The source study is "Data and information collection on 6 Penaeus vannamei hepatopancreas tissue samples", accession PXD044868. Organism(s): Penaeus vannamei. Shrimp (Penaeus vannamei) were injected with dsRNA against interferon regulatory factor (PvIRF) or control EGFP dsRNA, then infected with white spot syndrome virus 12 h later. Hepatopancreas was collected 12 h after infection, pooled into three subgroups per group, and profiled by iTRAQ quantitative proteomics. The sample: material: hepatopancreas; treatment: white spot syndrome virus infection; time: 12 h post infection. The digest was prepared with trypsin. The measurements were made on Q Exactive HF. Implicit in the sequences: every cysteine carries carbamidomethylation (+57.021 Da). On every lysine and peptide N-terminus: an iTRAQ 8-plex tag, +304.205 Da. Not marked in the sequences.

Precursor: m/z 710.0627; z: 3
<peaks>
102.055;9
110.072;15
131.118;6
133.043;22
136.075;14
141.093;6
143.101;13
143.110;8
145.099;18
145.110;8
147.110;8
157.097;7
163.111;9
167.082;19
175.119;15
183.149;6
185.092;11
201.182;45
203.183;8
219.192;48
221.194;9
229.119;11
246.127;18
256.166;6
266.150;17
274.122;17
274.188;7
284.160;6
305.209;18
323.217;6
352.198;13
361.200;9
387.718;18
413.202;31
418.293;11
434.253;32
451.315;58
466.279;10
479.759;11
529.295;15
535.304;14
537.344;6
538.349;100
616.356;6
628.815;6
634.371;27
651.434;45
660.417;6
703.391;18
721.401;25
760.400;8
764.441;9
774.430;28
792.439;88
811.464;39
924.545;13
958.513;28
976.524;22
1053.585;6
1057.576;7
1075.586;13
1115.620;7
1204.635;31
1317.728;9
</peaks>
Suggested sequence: ETVSAPSVELCLSK
P(correct): 99%
Chemical formula: C78[13C]14H158N22[15N]2O30S
Theoretical neutral mass: 2127.1707 Da
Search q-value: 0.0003
Measured neutral mass: 2127.166 Da
Peak labels: 451.315 (y1) | 538.349 (y2) | 651.434 (y3) | 811.464 (y4) | 924.545 (y5) | 1053.585 (y6) | 434.253 (b1) | 535.304 (b2) | 634.371 (b3) | 721.401 (b4) | 792.439 (b5) | 976.524 (b7) | 1075.586 (b8) | 1204.635 (b9) | 1317.728 (b10) | 616.356 (b3-H2O) | 703.391 (b4-H2O) | 774.430 (b5-H2O) | 958.513 (b7-H2O) | 1057.576 (b8-H2O) | 764.441 (a5) | 157.097 (internal PS-CO) | 167.082 (internal PS-H2O) | 185.092 (internal PS) | 229.119 (internal VE) | 246.127 (internal LC-CO) | 266.150 (internal PSV-H2O) | 274.122 (internal LC) | 284.160 (internal PSV) | 413.202 (internal PSVE) | 102.055 (Imm-E) | 133.043 (Imm-C(cam))